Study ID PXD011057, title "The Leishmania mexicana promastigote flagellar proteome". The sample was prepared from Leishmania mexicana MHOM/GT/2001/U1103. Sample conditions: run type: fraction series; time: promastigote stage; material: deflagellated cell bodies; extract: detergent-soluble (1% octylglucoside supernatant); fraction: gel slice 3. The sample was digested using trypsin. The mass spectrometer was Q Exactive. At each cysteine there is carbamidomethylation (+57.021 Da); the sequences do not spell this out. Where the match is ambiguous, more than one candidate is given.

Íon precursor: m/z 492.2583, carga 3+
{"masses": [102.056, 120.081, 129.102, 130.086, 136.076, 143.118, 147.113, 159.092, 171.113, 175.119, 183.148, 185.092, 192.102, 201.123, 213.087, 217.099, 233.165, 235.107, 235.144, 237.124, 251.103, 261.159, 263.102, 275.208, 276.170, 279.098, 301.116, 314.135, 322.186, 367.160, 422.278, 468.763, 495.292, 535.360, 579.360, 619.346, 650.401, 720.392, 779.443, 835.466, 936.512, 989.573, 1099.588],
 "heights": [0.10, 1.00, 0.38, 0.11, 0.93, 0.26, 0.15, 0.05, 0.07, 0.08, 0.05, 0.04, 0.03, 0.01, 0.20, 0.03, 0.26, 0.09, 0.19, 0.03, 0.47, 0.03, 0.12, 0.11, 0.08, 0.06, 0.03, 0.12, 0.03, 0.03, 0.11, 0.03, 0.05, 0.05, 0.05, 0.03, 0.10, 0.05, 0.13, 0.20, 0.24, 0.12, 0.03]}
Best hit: IFDYTGNELFKK 99%
Calculated mass: 1473.7504 Da; Precursor mass error: +1.8 ppm; Explained intensity: 73%; Cleavages seen: 8 of 11; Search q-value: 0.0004; From protein: Translation initiation factor (LMXM_17_1290, E9ARA1); Protein positions: 566-577; Neutral mass: 1473.753 Da; Order taken from the database: I1-F2, G6-E8
Annotated peaks: 102.056 imm. E, 120.081 imm. F, 129.102 y1-H2O, 130.086 y1-NH3, 136.076 imm. Y, 147.113 y1, 233.165 a2, 235.107 internal FD-CO, 251.103 internal DY-CO, 261.159 b2, 263.102 internal FD, 275.208 y2, 276.170 internal FK, 279.098 internal DY, 301.116 internal GNE, 422.278 y3, 468.763 y8²⁺, 535.360 y4, 835.466 y7, 936.512 y8, 1099.588 y9